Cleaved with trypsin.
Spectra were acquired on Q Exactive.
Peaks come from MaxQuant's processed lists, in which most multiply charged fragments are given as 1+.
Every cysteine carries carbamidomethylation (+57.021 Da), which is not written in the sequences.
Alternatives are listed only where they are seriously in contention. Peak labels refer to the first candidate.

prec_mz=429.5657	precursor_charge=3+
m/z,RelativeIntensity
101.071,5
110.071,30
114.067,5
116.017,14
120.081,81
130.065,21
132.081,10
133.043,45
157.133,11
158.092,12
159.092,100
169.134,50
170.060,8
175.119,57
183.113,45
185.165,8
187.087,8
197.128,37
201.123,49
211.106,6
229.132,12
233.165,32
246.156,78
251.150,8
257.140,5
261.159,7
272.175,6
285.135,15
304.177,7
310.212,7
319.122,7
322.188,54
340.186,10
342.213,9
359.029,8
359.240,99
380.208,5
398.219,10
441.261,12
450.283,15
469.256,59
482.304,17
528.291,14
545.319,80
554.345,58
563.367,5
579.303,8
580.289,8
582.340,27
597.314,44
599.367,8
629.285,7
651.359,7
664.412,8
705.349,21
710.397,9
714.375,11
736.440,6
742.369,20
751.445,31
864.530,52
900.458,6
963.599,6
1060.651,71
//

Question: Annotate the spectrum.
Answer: 175.119: y1 +R, 246.156: y2 +A, 359.240: y3 +L, 545.319: y4 +W, 705.349: y5 +C, 322.188: b3 +ALH, 469.256: b4 +F, 582.340: b5 +I, 742.369: b6 +C, 158.092: y1-NH3, 229.132: y2-NH3, 342.213: y3-NH3, 528.291: y4-NH3, 304.177: b3-H2O, 157.133: a2, 441.261: a4, 554.345: a5, 714.375: a6, 233.165: internal FI-CO, 251.150: internal LH, 257.140: internal HF-CO, 261.159: internal FI, 285.135: internal HF, 398.219: internal LHF, 110.071: imm. H, 120.081: imm. F, 133.043: imm. C(cam), 159.092: imm. W

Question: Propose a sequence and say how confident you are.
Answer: ALHFICWLAR (prob. 99%)